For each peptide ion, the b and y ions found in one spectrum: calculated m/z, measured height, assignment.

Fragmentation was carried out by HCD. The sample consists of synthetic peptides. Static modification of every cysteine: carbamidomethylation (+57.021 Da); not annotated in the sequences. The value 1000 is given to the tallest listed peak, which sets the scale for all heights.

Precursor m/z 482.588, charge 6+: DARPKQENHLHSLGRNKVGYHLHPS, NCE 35
106.0499, 221 "y1" / 172.0899, 6 "b3 2+" / 187.0713, 35 "b2" / 203.1026, 1000 "y2" / 295.6559, 45 "y5 2+" / 340.1616, 36 "y3"
343.1725, 145 "b3" / 348.6930, 41 "b6 2+" / 359.5126, 10 "b9 3+" / 413.2143, 27 "b7 2+" / 440.2252, 30 "b4" / 442.8936, 18 "b11 3+"
453.2456, 26 "y4" / 470.2358, 31 "b8 2+" / 493.2723, 27 "y13 3+" / 522.2830, 77 "y14 3+" / 538.7653, 265 "b9 2+" / 567.9692, 51 "y15 3+"
568.3202, 178 "b5" / 576.3015, 50 "y10 2+" / 590.3045, 45 "y5" / 595.3073, 113 "b10 2+" / 618.6541, 40 "b16 3+" / 651.3502, 24 "y17 3+"
682.8627, 45 "y12 2+" / 782.9208, 25 "y14 2+" / 813.4232, 45 "b21 3+"

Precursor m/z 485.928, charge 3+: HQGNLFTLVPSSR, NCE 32
175.1190, 131 "y1" / 223.6215, 149 "y4 2+" / 262.1510, 28 "y2" / 266.1248, 59 "b2" / 275.6403, 10 "b5 2+" / 349.1745, 81 "b6 2+"
349.1830, 81 "y3" / 399.6983, 85 "b7 2+" / 437.1891, 83 "b4" / 446.2358, 1000 "y4" / 545.3042, 194 "y5" / 550.2732, 297 "b5"
658.3882, 115 "y6" / 697.3416, 88 "b6" / 759.4359, 184 "y7" / 798.3893, 129 "b7" / 911.4734, 114 "b8"

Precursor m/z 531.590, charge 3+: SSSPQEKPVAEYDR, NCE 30
175.0713, 171 "b2" / 175.1190, 101 "y1" / 262.1034, 15 "b3" / 290.1459, 36 "y2" / 327.1481, 27 "y5 2+" / 421.2061, 9 "b8 2+"
425.2087, 108 "y7 2+" / 453.2092, 164 "y3" / 489.2562, 68 "y8 2+" / 553.7775, 68 "y9 2+" / 582.2518, 153 "y4" / 616.2573, 23 "b6"
617.8068, 137 "y10 2+" / 653.2889, 251 "y5" / 666.3331, 1000 "y11 2+" / 709.8492, 510 "y12 2+" / 744.3522, 35 "b7" / 752.3574, 57 "y6"
753.3652, 101 "y13 2+" / 849.4101, 239 "y7" / 977.5051, 27 "y8" / 1106.5476, 38 "y9"

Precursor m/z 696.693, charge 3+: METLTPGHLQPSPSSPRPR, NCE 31
175.1190, 13 "y1" / 261.0904, 201 "b2" / 272.1717, 30 "y2" / 362.1380, 137 "b3" / 398.7249, 35 "y7 2+" / 442.2408, 9 "y8 2+"
475.2221, 10 "b4" / 490.7672, 116 "y9 2+" / 525.3256, 11 "y4" / 554.7965, 48 "y10 2+" / 576.2698, 15 "b5" / 611.3386, 78 "y11 2+"
679.8680, 40 "y12 2+" / 708.3787, 91 "y13 2+" / 756.9052, 1000 "y14 2+" / 796.4424, 34 "y7" / 807.4290, 277 "y15 2+" / 863.9710, 147 "y16 2+"
914.4948, 379 "y17 2+" / 979.0161, 97 "y18 2+" / 980.5272, 121 "y9" / 1108.5858, 34 "y10"

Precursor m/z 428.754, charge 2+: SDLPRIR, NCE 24
175.1190, 59 "y1" / 203.0663, 27 "b2" / 271.1821, 49 "y4 2+" / 288.2030, 7 "y2" / 316.1503, 18 "b3" / 327.7241, 1000 "y5 2+"
385.2376, 7 "y6 2+" / 541.3569, 33 "y4" / 569.3042, 15 "b5" / 654.4410, 4 "y5" / 682.3882, 26 "b6"

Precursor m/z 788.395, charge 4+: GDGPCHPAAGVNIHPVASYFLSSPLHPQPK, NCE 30
147.1128, 124 "y1" / 244.1656, 520 "y2" / 303.6715, 61 "y5 2+" / 408.7400, 438 "y7 2+" / 452.2560, 247 "y8 2+" / 469.2769, 908 "y4"
495.7720, 62 "y9 2+" / 552.3140, 45 "y10 2+" / 567.2433, 59 "b12 2+" / 606.3358, 197 "y5" / 624.2195, 415 "b6" / 625.8482, 48 "y11 2+"
692.3148, 306 "b14 2+" / 786.4145, 44 "y14 2+" / 790.3754, 173 "b16 2+" / 816.4727, 884 "y7" / 825.8939, 173 "b17 2+" / 843.1201, 60 "y24 3+"
869.4099, 431 "b18 2+" / 884.4750, 253 "y16 2+" / 903.5047, 642 "y8" / 950.9416, 745 "b19 2+" / 990.5367, 832 "y9" / 1019.4363, 53 "b11"
1024.4758, 1000 "b20 2+" / 1081.0178, 138 "b21 2+" / 1103.6207, 239 "y10" / 1133.4792, 142 "b12" / 1246.5634, 264 "b13" / 1250.6892, 135 "y11"
1383.6222, 163 "b14"

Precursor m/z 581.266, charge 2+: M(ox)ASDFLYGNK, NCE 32
147.1128, 224 "y1" / 219.0798, 782 "b2" / 261.1557, 270 "y2" / 306.1118, 103 "b3" / 318.1772, 832 "y3" / 371.2001, 24 "y6 2+"
421.1388, 104 "b4" / 481.2405, 1000 "y4" / 568.2072, 71 "b5" / 594.3246, 413 "y5" / 681.2913, 52 "b6" / 741.3930, 389 "y6"
844.3546, 14 "b7" / 856.4199, 411 "y7" / 943.4520, 984 "y8" / 1014.4891, 313 "y9"

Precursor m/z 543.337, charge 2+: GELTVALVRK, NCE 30
147.1128, 354 "y1" / 187.0713, 464 "b2" / 300.1554, 258 "b3" / 303.2139, 86 "y2" / 343.2396, 61 "y6 2+" / 393.7634, 336 "y7 2+"
401.2031, 251 "b4" / 402.2823, 108 "y3" / 450.3055, 354 "y8 2+" / 500.2715, 86 "b5" / 515.3664, 266 "y4" / 586.4035, 1000 "y5"
685.4719, 497 "y6" / 786.5196, 496 "y7" / 899.6036, 118 "y8"

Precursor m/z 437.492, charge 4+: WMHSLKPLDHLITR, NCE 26
175.1190, 60 "y1" / 251.6710, 85 "y4 2+" / 276.1666, 188 "y2" / 318.1271, 12 "b2" / 320.2005, 147 "y5 2+" / 322.1907, 300 "y8 3+"
364.8890, 18 "y9 3+" / 370.1918, 8 "b9 3+" / 377.7140, 56 "y6 2+" / 389.2507, 576 "y3" / 392.2021, 29 "b6 2+" / 415.8781, 30 "b10 3+"
431.5944, 44 "y11 3+" / 434.2560, 95 "y7 2+" / 453.5728, 14 "b11 3+" / 455.1860, 49 "b3" / 477.2806, 471 "y12 3+" / 482.7823, 1000 "y8 2+"
502.3347, 285 "y4" / 520.9608, 461 "y13 3+" / 524.9500, 21 "b13 3+" / 542.2180, 28 "b4" / 546.8298, 84 "y9 2+" / 554.7841, 30 "b9 2+"
603.3719, 25 "y10 2+" / 623.3135, 107 "b10 2+" / 639.3937, 125 "y5" / 646.8879, 174 "y11 2+" / 655.3021, 29 "b5" / 679.8555, 10 "b11 2+"
715.4174, 24 "y12 2+" / 754.4206, 128 "y6" / 867.5047, 40 "y7" / 964.5574, 84 "y8"

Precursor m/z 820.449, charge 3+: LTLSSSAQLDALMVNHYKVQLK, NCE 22
147.1128, 32 "y1" / 215.1390, 573 "b2" / 328.2231, 87 "b3" / 415.2551, 140 "b4" / 660.3563, 28 "b7" / 722.4106, 37 "y12 2+"
779.9241, 107 "y13 2+" / 788.4149, 69 "b8" / 836.4662, 180 "y14 2+" / 900.4955, 278 "y15 2+" / 901.4989, 61 "b9" / 936.0140, 323 "y16 2+"
979.5300, 428 "y17 2+" / 1023.0460, 667 "y18 2+" / 1066.5620, 1000 "y19 2+" / 1123.1041, 679 "y20 2+" / 1173.6279, 108 "y21 2+"

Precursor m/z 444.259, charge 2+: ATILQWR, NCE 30
173.0921, 168 "b2" / 175.1190, 93 "y1" / 286.1761, 30 "b3" / 301.6741, 25 "y4 2+" / 358.2161, 27 "y5 2+" / 361.1983, 138 "y2"
399.2602, 6 "b4" / 489.2568, 504 "y3" / 602.3409, 1000 "y4" / 715.4250, 612 "y5" / 816.4727, 48 "y6"